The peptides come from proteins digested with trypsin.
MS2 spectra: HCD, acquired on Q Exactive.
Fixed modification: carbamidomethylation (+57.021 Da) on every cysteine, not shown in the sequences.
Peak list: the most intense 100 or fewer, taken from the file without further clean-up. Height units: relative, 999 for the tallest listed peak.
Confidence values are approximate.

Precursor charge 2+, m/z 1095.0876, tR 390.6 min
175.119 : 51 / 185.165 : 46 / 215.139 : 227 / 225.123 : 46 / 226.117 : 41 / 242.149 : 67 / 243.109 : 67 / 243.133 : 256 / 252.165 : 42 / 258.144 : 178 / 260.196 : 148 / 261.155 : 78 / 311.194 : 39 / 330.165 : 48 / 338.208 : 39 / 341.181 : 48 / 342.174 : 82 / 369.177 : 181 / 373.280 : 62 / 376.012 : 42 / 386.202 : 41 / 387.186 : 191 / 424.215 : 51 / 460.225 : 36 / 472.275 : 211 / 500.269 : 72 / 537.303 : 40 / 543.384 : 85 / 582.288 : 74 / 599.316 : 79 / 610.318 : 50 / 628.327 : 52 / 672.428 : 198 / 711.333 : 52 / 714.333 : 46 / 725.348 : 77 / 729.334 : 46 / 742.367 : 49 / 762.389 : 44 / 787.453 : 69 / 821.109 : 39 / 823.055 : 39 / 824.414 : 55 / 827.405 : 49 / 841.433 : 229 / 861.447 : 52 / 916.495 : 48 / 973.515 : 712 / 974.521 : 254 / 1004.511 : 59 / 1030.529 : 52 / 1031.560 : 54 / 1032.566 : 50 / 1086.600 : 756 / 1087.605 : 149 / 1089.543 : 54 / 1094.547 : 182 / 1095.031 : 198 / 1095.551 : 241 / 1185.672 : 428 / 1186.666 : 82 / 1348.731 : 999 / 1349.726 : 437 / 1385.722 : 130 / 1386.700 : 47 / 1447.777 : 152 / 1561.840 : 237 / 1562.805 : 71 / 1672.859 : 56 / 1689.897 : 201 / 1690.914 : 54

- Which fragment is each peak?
  260.196,y2
373.280,y3
543.384,y5
672.428,y6
787.453,y7
916.495,y8
973.515,y9
1086.600,y10
1185.672,y11
1348.731,y12
1561.840,y14
1689.897,y15
243.133,b2
330.165,b3
387.186,b4
500.269,b5
628.327,b6
742.367,b7
841.433,b8
1672.859,y15-NH3
225.123,b2-H2O
369.177,b4-H2O
610.318,b6-H2O
725.348,b7-NH3
824.414,b8-NH3
215.139,a2
472.275,a5
242.149,internal IQ
243.109,internal QN
258.144,internal SGI
342.174,internal QNV
386.202,internal SGIQ
974.521,y9 iso1
1087.605,y10 iso1
1186.666,y11 iso1
1349.726,y12 iso1
1690.914,y15 iso1

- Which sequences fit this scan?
  LESGIQNVYVLGEDEGLILK, probability 99%

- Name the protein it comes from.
  Major vault protein (TRIADDRAFT_64160, B3S4E2, Trichoplax adhaerens), residues 325 to 344.

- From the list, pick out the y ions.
  y2, y3, y5, y6, y7, y8, y9, y10, y11, y12, y14 and y15.